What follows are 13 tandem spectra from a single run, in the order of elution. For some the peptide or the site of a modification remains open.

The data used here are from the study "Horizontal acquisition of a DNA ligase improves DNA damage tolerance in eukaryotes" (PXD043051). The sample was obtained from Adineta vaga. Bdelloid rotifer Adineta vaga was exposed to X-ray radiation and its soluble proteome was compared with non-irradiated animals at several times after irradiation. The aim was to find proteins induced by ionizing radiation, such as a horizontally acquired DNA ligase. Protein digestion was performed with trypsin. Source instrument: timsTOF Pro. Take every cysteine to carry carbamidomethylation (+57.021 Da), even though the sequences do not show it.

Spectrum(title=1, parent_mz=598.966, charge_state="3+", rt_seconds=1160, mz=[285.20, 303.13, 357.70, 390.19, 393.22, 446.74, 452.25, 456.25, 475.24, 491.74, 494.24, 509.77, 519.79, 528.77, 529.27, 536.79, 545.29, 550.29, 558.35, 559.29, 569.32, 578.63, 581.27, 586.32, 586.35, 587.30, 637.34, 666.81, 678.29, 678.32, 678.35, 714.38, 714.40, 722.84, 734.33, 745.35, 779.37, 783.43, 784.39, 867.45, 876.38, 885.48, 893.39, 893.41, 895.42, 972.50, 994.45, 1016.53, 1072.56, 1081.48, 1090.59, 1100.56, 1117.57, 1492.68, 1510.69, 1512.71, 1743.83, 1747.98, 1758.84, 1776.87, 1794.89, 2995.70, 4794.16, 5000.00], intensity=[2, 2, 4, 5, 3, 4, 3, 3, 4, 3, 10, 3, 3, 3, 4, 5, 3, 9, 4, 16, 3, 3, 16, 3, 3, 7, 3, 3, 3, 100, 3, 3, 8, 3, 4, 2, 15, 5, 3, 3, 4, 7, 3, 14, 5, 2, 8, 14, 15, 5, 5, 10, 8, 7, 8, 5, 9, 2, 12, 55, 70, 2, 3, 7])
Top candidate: KRPGFQSTNTPSGFDR
Match probability: 99%
Also possible: none found
Matched intensity: 62%
Residues whose order the peaks leave open: K1-R2, P3-F5, G13-R16
Marked peaks: y6 at 678.32, precursor at 1794.89, y5 at 581.27, b10^2 at 559.29, y7 at 779.37, y8 at 893.41, b9 at 1016.53, b10-NH3 at 1100.56, y4 at 494.24, b10-H2O^2 at 550.29, b10 at 1117.57, b6 at 714.40, y14 at 1510.69, y9 at 994.45, y14-H2O at 1492.68, y7^2 at 390.19, b7-H2O at 783.43, y10 at 1081.48, a5 at 558.35, y8-NH3 at 876.38, b6^2 at 357.70, b5 at 586.35, b5-NH3 at 569.32, int. STN at 303.13, b2 at 285.20

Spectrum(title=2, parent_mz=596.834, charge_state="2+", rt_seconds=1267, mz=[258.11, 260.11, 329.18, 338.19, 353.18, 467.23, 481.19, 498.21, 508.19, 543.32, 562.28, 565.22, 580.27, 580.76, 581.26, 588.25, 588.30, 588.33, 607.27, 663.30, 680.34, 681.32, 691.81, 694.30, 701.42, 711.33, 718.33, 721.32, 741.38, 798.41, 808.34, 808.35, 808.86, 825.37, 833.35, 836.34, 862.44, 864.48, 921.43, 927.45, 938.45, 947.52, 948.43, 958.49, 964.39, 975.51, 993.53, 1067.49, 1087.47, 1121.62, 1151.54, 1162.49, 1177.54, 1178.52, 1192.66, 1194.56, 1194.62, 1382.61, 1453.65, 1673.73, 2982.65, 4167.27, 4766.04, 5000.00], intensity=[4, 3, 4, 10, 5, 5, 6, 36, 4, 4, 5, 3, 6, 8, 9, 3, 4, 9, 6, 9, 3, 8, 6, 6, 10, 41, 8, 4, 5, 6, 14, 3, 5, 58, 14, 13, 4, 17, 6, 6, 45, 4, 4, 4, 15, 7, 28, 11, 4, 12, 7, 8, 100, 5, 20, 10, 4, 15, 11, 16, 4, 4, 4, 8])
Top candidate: AKEYIEQIAK
Match probability: 90%
Also possible: none found
Matched intensity: 17%
Residues whose order the peaks leave open: E6-Q7, A9-K10
Marked peaks: y8 at 993.53, precursor at 1192.66, y7 at 864.48, y9 at 1121.62, y6 at 701.42, y5 at 588.33, b8 at 975.51, b7 at 862.44, a8 at 947.52, b5-NH3 at 588.30, b3 at 329.18, b8-NH3 at 958.49

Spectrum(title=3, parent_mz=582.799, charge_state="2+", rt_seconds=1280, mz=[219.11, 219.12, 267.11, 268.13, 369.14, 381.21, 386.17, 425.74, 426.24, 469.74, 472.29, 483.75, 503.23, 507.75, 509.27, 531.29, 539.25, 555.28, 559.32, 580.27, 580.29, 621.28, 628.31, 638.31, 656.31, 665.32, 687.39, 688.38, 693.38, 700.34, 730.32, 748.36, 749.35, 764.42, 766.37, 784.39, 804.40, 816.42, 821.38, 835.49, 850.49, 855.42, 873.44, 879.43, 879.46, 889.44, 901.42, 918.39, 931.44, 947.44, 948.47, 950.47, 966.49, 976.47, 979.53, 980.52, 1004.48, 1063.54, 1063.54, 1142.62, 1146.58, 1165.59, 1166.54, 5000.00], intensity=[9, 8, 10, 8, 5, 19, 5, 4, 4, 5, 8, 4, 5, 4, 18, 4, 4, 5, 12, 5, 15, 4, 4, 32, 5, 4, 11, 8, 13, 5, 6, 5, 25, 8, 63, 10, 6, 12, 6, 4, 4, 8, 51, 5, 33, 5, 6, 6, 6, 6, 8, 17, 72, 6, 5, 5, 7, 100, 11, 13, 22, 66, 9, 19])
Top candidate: TPSIQEQYAK
Match probability: 99%
Also possible: none found
Matched intensity: 48%
Residues whose order the peaks leave open: A9-K10
Marked peaks: y9 at 1063.54, y8 at 966.49, y6 at 766.37, y7 at 879.46, y5 at 638.31, y6-NH3 at 749.35, y3 at 381.21, y4 at 509.27, b7 at 784.39, y8-H2O at 948.47, b3-H2O at 268.13, b8 at 947.44, int. PSIQE at 555.28, int. QEQ at 386.17, y6-H2O at 748.36, y8^2 at 483.75, y5-NH3 at 621.28, int. PSIQ at 426.24

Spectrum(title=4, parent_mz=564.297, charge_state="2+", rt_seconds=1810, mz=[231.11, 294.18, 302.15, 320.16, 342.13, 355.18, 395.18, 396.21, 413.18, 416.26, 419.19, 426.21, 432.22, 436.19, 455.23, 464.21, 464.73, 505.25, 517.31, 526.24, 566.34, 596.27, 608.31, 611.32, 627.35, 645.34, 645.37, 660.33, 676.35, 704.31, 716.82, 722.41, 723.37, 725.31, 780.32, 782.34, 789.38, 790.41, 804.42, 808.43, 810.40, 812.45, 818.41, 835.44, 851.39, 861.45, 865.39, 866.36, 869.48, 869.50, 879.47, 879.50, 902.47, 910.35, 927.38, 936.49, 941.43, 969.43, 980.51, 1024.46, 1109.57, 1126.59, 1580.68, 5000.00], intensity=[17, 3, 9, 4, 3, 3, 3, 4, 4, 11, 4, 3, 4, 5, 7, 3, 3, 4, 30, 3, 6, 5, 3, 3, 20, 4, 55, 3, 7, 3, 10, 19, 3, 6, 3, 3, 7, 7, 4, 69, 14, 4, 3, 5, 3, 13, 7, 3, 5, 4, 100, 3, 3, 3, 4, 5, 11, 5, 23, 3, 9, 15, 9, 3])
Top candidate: FTAYQTQLR
Match probability: 99%
Also possible: none found
Matched intensity: 54%
Residues whose order the peaks leave open: Q7-R9
Marked peaks: y7 at 879.47, y6 at 808.43, y5 at 645.37, y4 at 517.31, y8 at 980.51, b2-H2O at 231.11, y7-H2O at 861.45, y3 at 416.26, b3-H2O at 302.15, y6-NH3^2 at 396.21, b3 at 320.16, int. TAYQ at 464.21

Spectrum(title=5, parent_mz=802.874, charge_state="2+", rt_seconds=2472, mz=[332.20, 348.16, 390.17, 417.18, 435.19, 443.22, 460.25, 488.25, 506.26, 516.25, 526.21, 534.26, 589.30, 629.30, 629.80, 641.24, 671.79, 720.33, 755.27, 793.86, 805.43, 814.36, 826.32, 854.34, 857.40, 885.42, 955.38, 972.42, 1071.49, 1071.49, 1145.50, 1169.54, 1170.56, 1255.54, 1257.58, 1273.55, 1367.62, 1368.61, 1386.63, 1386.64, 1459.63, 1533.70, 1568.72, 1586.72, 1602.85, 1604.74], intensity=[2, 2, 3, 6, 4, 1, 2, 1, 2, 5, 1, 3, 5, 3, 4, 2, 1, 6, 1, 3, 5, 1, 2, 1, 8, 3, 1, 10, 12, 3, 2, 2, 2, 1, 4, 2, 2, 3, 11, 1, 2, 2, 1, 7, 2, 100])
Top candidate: AFESVVDHMEQNAK
Match probability: 99%
Also possible: none found
Matched intensity: 83%
Residues whose order the peaks leave open: N12-K14
Marked peaks: precursor at 1604.74, y9 at 1071.49, y12 at 1386.63, y8 at 972.42, y7 at 857.40, y6 at 720.33, b4-H2O at 417.18, y5 at 589.30, b5-H2O at 516.25, y11 at 1257.58, b4 at 435.19, precursor-H2O^2 at 793.86, b5 at 534.26, b8 at 885.42, y12-H2O at 1368.61, y11^2 at 629.30, y13 at 1533.70, y3 at 332.20, b10 at 1145.50, b11 at 1273.55, y10 at 1170.56, y4 at 460.25, a5 at 506.26, b3 at 348.16, b11-H2O at 1255.54, y4-NH3 at 443.22, y8-NH3 at 955.38, int. HMEQ at 526.21

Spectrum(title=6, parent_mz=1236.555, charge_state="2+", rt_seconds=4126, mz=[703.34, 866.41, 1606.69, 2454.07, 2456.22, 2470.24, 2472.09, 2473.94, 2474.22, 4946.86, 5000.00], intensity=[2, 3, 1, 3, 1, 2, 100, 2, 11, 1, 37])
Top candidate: SPLSGNFYPTLEGFTCEQCHK
Match probability: 60%
Also possible: none found
Marked peaks: precursor at 2472.09, b8 at 866.41, b7 at 703.34, y13 at 1606.69

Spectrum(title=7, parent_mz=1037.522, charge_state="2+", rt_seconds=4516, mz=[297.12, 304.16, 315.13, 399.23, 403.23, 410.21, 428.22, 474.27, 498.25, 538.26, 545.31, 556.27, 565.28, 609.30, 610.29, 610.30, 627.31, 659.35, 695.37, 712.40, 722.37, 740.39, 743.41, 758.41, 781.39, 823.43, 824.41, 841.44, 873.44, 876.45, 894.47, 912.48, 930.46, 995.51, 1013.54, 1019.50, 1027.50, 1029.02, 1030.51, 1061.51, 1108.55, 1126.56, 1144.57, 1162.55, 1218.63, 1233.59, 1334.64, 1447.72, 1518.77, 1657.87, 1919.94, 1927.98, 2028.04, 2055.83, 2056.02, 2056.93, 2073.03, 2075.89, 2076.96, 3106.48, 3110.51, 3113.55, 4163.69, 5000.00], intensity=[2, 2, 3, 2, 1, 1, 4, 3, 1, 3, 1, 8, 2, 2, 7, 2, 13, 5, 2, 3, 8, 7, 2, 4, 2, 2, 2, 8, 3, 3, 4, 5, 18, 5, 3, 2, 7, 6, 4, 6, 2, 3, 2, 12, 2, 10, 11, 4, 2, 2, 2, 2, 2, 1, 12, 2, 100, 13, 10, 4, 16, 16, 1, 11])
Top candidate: EANLQALTATMGDVNAAVER
Match probability: 99%
Also possible: none found
Matched intensity: 43%
Residues whose order the peaks leave open: E1-N3, E19-R20
Marked peaks: y9 at 930.46, b6 at 627.31, y11 at 1162.55, y13 at 1334.64, y12 at 1233.59, b5 at 556.27, b8 at 841.44, b7 at 740.39, b6-NH3 at 610.29, y10 at 1061.51, precursor-NH3^2 at 1029.02, b10-H2O at 995.51, y6 at 659.35, b9 at 912.48, y7 at 758.41, y14 at 1447.72, b9-H2O at 894.47, b4 at 428.22, y8 at 873.44, b5-H2O at 538.26, y4 at 474.27, a7 at 712.40, b10 at 1013.54, b3 at 315.13, b11-H2O at 1126.56, b3-H2O at 297.12, b8-NH3 at 824.41, b6-H2O at 609.30, y15 at 1518.77, y2 at 304.16, b11 at 1144.57, b8-H2O at 823.43, y19-NH3 at 1927.98, b4-H2O at 410.21, y3 at 403.23, y5 at 545.31

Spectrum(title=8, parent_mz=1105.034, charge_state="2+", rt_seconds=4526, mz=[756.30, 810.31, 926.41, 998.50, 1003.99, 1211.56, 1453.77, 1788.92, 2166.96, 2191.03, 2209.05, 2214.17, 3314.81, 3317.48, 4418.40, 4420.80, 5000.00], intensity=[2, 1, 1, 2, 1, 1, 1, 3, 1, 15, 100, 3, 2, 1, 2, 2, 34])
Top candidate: EAYNMFAVNGILFNHESPR
Match probability: 60%
Also possible: none found
Marked peaks: precursor at 2209.05, b6 at 756.30, b8 at 926.41, y13 at 1453.77, b7-NH3 at 810.31

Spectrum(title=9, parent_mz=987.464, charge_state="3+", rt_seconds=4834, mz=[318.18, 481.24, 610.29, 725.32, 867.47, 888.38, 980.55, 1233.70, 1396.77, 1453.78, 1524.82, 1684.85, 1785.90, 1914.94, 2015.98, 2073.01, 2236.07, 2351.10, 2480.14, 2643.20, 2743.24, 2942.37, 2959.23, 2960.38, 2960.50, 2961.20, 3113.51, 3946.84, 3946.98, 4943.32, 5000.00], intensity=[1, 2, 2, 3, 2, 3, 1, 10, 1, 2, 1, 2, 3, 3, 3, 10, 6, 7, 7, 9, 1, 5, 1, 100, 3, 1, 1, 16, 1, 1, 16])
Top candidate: FGIYEDYGTETCAGYPGVLGHLVQDAK
Match probability: 99%
Also possible: none found
Matched intensity: 80%
Source protein: Alpha-galactosidase (XAT740_LOCUS30285, A0A815FG48)
Position in protein: 126-152
Residues whose order the peaks leave open: F1-I3, P16-V18, G20-D25, A26-K27
Marked peaks: precursor at 2960.38, y20 at 2073.01, y12 at 1233.70, y24 at 2643.20, y23 at 2480.14, y22 at 2351.10, y21 at 2236.07, b6 at 725.32, y17 at 1785.90, b7 at 888.38, y19 at 2015.98, y18 at 1914.94, y8 at 867.47, b5 at 610.29, y14 at 1453.78, y16 at 1684.85, b4 at 481.24, b25 at 2743.24, y15 at 1524.82, b3 at 318.18, y9 at 980.55, y13 at 1396.77

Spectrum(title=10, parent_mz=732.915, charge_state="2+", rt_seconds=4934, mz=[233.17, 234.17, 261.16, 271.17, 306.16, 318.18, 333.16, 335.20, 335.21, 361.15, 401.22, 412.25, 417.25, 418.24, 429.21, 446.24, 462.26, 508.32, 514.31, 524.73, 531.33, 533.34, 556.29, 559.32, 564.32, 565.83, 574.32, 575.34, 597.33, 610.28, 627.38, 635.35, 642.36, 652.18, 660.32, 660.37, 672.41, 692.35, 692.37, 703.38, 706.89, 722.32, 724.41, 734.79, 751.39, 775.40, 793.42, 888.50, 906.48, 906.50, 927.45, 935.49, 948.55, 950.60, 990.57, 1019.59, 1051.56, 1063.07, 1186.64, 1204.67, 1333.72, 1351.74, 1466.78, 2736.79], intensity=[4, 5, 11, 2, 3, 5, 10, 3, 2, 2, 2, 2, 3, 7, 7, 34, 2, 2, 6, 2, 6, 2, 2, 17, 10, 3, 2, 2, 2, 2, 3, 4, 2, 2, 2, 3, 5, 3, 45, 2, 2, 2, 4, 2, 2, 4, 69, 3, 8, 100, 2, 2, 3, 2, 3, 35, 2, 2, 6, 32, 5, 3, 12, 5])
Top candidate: IFGQILTGAFLER
Match probability: 99%
Also possible: none found
Matched intensity: 77%
Residues whose order the peaks leave open: L11-R13
Marked peaks: y8 at 906.50, y7 at 793.42, y6 at 692.37, y9 at 1019.59, b4 at 446.24, y11 at 1204.67, b5 at 559.32, b2 at 261.16, y4 at 564.32, int. FGQ at 333.16, a4 at 418.24, b4-NH3 at 429.21, a5 at 531.33, b6 at 672.41, y12-H2O at 1333.72, b3 at 318.18, a2 at 233.17, y5 at 635.35, precursor-NH3^2 at 724.41, y8-H2O at 888.50, y3 at 417.25, y12 at 1351.74, int. GQIL at 412.25, y10^2 at 574.32

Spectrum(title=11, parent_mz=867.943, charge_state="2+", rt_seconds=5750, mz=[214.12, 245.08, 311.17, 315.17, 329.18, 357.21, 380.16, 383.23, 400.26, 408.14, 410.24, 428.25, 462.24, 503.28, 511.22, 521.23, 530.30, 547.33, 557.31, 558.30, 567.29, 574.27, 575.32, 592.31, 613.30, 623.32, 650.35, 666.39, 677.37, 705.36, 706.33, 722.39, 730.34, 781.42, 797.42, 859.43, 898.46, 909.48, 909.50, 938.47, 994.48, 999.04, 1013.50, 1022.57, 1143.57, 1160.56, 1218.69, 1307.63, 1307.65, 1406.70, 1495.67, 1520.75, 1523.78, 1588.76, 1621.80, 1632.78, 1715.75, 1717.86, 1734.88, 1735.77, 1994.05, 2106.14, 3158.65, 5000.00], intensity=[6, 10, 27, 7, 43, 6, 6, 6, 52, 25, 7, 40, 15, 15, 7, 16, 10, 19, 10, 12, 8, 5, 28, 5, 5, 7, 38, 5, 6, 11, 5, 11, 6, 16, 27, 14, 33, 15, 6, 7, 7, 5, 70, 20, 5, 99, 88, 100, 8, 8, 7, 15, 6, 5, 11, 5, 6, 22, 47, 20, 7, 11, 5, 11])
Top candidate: LTNVFFDTFFNLEK
Match probability: 99%
Also possible: none found
Matched intensity: 65%
Residues whose order the peaks leave open: N11-E13
Marked peaks: y10 at 1307.63, y9 at 1160.56, y8 at 1013.50, a4 at 400.26, precursor at 1734.88, b3 at 329.18, b4 at 428.25, y5 at 650.35, y7 at 898.46, b5 at 575.32, y6 at 797.42, b3-H2O at 311.17, a5 at 547.33, y12 at 1520.75, y4 at 503.28, precursor-NH3^2 at 859.43, b5-NH3 at 558.30, b6-NH3 at 705.36, b6 at 722.39, y13 at 1621.80, b5-H2O at 557.31, y11 at 1406.70, int. TNV at 315.17, b4-H2O at 410.24, b8 at 938.47, int. FFDT at 511.22, int. NV at 214.12, b13 at 1588.76

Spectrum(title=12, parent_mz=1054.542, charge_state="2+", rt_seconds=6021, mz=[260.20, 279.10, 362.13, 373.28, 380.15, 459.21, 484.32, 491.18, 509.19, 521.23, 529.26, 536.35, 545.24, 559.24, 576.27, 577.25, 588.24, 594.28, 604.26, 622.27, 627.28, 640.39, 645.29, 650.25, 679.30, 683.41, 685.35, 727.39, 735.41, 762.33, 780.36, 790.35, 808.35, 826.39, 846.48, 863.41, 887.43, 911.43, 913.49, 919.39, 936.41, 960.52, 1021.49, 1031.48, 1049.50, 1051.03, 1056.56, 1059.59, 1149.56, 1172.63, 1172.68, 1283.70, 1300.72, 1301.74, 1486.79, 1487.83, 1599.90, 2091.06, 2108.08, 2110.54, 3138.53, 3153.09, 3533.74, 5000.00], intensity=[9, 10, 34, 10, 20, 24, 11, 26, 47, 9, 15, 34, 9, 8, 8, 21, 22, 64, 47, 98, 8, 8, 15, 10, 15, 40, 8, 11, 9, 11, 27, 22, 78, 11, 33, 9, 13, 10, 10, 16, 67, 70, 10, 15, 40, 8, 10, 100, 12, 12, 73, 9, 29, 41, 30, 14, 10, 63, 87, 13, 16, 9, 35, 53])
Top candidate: YDTELWQIVNYFYLLK
Match probability: 99%
Also possible: none found
Matched intensity: 70%
Residues whose order the peaks leave open: Y1-D2, L15-K16
Marked peaks: y8 at 1059.59, b5 at 622.27, precursor at 2108.08, b6 at 808.35, y9 at 1172.68, y7 at 960.52, b7 at 936.41, a5 at 594.28, b5-H2O at 604.26, b4 at 509.19, b8 at 1049.50, y5 at 683.41, b3-H2O at 362.13, y4 at 536.35, y6 at 846.48, y11 at 1486.79, y10 at 1300.72, a6 at 780.36, b4-H2O at 491.18, int. DTEL at 459.21, int. NYFY at 588.24, b6-H2O at 790.35, b3 at 380.15, b7-NH3 at 919.39, b8-H2O at 1031.48, b2 at 279.10, y3 at 373.28, y12 at 1599.90, y2 at 260.20, y11-NH3^2 at 735.41, y10-NH3 at 1283.70

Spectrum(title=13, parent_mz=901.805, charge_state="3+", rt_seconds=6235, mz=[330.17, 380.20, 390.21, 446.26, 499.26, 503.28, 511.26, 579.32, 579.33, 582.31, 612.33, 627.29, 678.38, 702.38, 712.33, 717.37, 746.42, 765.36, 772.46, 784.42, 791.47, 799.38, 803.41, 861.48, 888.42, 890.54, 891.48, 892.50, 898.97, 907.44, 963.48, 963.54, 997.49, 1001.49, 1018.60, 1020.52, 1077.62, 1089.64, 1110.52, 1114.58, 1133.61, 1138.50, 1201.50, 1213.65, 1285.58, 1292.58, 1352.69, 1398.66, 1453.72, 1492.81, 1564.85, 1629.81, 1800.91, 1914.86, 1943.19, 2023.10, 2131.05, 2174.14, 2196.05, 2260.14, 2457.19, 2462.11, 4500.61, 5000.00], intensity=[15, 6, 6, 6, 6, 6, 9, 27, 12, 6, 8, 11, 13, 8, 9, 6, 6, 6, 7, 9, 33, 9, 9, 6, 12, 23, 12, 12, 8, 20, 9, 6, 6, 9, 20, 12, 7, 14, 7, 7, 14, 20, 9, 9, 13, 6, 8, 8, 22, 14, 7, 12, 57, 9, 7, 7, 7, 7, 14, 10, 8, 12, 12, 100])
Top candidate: LSVMEQEAIIVEDLLLCMLGIEGK
Match probability: 90%
Also possible: none found
Matched intensity: 12%
Residues whose order the peaks leave open: L1-A8, E12-L14, C17-L19, I21-K24
Marked peaks: y8 at 907.44, y10 at 1133.61, y9 at 1020.52, b8 at 888.42, b9 at 1001.49, b11 at 1213.65, b10 at 1114.58, y4 at 446.26, y5 at 503.28